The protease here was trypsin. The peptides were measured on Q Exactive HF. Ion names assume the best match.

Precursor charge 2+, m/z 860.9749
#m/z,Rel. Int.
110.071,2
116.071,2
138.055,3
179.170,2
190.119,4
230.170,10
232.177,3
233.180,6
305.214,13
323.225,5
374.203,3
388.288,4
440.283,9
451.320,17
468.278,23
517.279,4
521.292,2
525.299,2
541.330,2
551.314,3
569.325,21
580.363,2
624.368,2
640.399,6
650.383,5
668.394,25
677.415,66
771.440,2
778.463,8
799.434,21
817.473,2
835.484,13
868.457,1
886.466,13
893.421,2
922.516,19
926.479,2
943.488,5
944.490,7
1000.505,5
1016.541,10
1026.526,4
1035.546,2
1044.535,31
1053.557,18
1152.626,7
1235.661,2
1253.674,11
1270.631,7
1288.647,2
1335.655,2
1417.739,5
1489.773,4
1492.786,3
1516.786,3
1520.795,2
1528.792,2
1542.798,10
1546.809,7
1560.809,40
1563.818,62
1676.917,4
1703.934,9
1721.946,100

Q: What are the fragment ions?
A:
451.320 y1
580.363 y2
677.415 y3
778.463 y4
835.484 y5
922.516 y6
1053.557 y7
1152.626 y8
1253.674 y9
468.278 b1
569.325 b2
668.394 b3
799.434 b4
886.466 b5
943.488 b6
1044.535 b7
1270.631 b9
817.473 y5-H2O
1035.546 y7-H2O
1235.661 y9-H2O
551.314 b2-H2O
650.383 b3-H2O
868.457 b5-H2O
1026.526 b7-H2O
440.283 a1
541.330 a2
640.399 a3
771.440 a4
1016.541 a7
305.214 tag ion

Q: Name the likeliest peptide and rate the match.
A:
- (tmtpro)-YTVMSGTPEK(tmtpro): 99%

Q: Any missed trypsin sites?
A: No, none.

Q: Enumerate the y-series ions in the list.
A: y1, y2, y3, y4, y5, y6, y7, y8 and y9.